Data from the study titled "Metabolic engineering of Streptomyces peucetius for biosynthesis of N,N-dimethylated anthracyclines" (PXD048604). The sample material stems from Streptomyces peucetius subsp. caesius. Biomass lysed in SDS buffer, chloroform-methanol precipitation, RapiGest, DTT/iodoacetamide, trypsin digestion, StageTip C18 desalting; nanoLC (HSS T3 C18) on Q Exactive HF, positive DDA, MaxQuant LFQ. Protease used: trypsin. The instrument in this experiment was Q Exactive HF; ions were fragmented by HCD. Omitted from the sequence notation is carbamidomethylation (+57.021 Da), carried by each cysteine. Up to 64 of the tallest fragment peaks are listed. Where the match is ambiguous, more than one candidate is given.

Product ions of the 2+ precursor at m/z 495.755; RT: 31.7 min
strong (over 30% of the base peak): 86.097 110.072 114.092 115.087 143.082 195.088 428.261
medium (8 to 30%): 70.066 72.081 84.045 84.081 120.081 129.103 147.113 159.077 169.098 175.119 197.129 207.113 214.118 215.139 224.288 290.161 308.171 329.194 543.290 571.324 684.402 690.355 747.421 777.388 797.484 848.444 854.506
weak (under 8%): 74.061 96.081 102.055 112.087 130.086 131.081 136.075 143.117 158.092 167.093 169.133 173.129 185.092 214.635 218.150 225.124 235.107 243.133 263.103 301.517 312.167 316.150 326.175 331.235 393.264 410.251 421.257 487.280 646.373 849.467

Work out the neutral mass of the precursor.
The value is 989.495 Da, the product of (m/z − 1.00728) and 2.

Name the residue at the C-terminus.
R, that is, arginine.

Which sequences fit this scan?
{"AAASFDPVGR": "99%"}

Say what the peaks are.
mz,ion
175.119,y1
428.261,y4
543.290,y5
690.355,y6
777.388,y7
143.082,b2
214.118,b3
158.092,y1-NH3
410.251,y4-H2O
115.087,a2
70.066,Imm-P
72.081,Imm-V
112.087,Imm-R-NH3
120.081,Imm-F

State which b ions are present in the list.
b2 and b3.

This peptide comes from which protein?
SpoIIE family protein phosphatase (OGH68_27190, A0ABY6ICR1), residues 19 to 28.

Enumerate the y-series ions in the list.
y1, y4, y5, y6 and y7.

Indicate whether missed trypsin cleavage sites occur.
Count: 0.